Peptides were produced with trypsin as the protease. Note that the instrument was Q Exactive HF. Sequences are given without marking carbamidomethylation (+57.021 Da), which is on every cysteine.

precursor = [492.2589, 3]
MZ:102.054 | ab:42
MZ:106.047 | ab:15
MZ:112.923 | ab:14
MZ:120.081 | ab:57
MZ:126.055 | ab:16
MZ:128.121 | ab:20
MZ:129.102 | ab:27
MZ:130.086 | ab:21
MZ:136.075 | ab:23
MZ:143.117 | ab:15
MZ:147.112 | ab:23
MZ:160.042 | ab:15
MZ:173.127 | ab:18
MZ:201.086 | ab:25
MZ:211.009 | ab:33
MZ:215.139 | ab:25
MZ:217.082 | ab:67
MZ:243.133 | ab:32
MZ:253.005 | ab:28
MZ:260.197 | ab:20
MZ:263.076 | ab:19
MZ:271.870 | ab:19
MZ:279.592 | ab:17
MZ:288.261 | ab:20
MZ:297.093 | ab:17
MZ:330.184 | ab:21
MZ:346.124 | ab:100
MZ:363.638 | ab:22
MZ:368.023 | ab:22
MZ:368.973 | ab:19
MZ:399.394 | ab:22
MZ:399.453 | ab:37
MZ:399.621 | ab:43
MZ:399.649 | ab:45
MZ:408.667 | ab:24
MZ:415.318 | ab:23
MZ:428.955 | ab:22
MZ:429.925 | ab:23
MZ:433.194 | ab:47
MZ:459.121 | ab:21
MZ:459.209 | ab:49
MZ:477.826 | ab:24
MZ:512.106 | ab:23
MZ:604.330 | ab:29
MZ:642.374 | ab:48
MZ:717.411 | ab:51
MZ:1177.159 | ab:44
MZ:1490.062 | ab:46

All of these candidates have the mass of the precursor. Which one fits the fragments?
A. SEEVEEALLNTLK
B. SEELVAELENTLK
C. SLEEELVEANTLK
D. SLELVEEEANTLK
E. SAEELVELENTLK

B (SEELVAELENTLK).

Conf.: very high, 99%
Peak annotations:
102.054  imm(E)
129.102  y1-H2O
130.086  y1-NH3
147.112  y1
217.082  b2
260.197  y2
346.124  b3
459.209  b4
604.330  y5
717.411  y6